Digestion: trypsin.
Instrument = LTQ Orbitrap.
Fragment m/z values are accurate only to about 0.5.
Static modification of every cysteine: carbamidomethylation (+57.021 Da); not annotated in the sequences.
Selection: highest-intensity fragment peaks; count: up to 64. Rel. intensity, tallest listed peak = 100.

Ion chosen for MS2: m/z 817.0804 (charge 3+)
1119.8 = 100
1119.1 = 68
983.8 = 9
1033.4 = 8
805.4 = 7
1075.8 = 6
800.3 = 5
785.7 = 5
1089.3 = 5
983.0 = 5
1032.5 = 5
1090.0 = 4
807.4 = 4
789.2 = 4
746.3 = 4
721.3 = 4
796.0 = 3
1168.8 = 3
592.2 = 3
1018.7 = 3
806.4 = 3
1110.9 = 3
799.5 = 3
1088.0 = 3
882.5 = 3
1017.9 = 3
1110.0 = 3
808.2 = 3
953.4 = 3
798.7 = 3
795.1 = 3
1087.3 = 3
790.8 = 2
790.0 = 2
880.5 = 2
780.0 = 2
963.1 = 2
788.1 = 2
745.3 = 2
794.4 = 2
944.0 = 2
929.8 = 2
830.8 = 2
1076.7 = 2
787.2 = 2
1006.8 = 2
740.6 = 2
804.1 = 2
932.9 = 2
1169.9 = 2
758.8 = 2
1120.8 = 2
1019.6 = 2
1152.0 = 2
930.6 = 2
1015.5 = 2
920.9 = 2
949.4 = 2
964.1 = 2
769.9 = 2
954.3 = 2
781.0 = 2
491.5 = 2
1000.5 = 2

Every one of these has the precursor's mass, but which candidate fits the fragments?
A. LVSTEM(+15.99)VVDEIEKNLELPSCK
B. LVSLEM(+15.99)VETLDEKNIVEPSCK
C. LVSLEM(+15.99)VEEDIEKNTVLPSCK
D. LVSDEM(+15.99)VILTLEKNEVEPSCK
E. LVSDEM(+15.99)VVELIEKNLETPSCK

LVSDEM(+15.99)VVELIEKNLETPSCK, choice E.

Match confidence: secure, 99%
Fragment assignments: [(592.2, "y(5)"), (721.3, "y(6)"), (953.4, "y(16) 2+"), (1119.1, "y(19) 2+"), (1168.8, "y(20) 2+")]